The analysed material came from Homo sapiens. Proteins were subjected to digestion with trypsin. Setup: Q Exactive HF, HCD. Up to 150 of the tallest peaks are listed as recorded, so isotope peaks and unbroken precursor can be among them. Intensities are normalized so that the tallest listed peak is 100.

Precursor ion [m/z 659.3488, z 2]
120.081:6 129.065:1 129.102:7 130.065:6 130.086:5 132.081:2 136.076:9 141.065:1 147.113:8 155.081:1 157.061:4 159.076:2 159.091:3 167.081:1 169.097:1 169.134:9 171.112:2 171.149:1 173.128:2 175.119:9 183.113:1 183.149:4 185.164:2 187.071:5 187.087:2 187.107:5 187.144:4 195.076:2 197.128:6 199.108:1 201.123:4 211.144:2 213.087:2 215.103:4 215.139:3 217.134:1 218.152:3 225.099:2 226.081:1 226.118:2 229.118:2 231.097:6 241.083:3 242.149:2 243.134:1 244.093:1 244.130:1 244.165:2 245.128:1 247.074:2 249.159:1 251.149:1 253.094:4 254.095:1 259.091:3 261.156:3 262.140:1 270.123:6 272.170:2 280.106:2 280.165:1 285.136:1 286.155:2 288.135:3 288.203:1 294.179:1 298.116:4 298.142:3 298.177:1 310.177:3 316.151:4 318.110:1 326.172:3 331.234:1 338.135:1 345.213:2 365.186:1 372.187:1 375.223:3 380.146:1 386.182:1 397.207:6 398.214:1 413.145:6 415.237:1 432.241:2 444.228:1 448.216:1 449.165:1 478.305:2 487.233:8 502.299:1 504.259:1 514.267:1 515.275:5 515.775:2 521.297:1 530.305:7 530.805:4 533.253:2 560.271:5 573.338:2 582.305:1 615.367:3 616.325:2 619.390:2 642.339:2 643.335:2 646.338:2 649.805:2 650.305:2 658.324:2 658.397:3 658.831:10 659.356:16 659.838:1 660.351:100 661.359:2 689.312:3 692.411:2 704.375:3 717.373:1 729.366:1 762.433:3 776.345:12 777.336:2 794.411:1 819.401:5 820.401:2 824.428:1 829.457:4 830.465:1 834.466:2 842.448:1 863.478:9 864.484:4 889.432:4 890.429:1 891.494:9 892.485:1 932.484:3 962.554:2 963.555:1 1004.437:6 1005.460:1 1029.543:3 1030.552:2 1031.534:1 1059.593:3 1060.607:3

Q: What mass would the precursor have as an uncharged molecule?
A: It is 1316.683 Da, since (m/z − 1.00728) × 2 gives that value.

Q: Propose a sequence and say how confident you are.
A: EEPVTFHFLAK (firm)

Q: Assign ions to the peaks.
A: Imm-F = 120.08, y1-H2O = 129.10, y1-NH3 = 130.09, y1 = 147.11, y2-NH3 = 201.12, y2 = 218.15, a2 = 231.10, b2-H2O = 241.08, b2 = 259.09, internal PVT-H2O = 280.17, internal PVT = 298.18, internal EPV = 326.17, y3 = 331.23, b3-H2O = 338.14, internal TFH = 386.18, y7²⁺ = 432.24, y4 = 478.31, y9-H2O²⁺ = 521.30, y9²⁺ = 530.31, y9²⁺ M+1 = 530.81, internal TFHF = 533.25, internal PVTFH = 582.31, y5 = 615.37, y6 = 762.43, y7 = 863.48, y7 M+1 = 864.48, y8 = 962.55, y8 M+1 = 963.56, y9 = 1059.59

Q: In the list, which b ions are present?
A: b2.

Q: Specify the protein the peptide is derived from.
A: Merlin (NF2, P35240), residues 89 to 99.

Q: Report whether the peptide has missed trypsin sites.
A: It has none.